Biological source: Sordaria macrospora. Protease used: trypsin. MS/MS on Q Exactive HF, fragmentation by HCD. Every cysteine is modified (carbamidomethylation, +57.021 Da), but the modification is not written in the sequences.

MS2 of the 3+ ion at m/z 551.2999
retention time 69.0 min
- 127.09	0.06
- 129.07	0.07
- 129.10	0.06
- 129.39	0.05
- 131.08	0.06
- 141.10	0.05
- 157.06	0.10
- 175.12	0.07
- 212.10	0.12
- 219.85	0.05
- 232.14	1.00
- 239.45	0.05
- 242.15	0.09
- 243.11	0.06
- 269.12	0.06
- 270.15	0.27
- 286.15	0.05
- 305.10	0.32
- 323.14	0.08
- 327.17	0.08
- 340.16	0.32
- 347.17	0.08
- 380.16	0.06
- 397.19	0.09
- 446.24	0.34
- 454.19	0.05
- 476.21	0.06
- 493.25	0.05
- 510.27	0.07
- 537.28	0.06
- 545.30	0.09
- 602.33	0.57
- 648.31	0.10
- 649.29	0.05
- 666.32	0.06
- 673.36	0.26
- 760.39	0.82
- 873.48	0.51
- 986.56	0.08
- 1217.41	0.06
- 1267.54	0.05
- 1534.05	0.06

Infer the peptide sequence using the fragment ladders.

The 3+ precursor at m/z 551.2999 corresponds to a neutral mass of 1650.878 Da.

The y ladder begins at 19.018 (water plus a proton) and is read from the C-terminus:
y1 175.12: +156.10 = R
y2 232.14: +57.02 = G
y3 347.17: +115.03 = D
y4 446.24: +99.07 = V
y5 545.30: +99.06 = V
y6 602.33: +57.03 = G
y7 673.36: +71.03 = A
y8 760.39: +87.03 = S
y9 873.48: +113.09 = L/I
y10 986.56: +113.08 = L/I
Last y ion to whole peptide (MH+): 665.33 = residues left unassigned

b ions read from the N-terminal end; the starting point is a proton (1.007):
b1 157.06: +156.05 = Q with the terminal +27.99
b2 270.15: +113.09 = L/I
b3 327.17: +57.02 = G
b 666.32: +339.15 = residues left unassigned

The steps fix (fo)-QLG[339.15 Da]LLSAGVVDGR, where a mass stands for residues that they leave open. Any L could be I.

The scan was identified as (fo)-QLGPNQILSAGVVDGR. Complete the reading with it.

The gap of 339.15 is PNQ, calculated 339.154.
Total: 1650.869 Da calculated, 1650.878 Da from the precursor.

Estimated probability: 85%
Interpreted peaks: 129.07 (a1), 157.06 (b1), 175.12 (y1), 212.10 (int PN), 232.14 (y2), 242.15 (a2), 243.11 (int NQ), 269.12 (int GPN), 270.15 (b2), 327.17 (b3), 340.16 (int PNQ), 347.17 (y3), 397.19 (int GPNQ), 446.24 (y4), 545.30 (y5), 602.33 (y6), 648.31 (b6-18), 649.29 (b6-17), 666.32 (b6), 673.36 (y7), 760.39 (y8), 873.48 (y9), 986.56 (y10)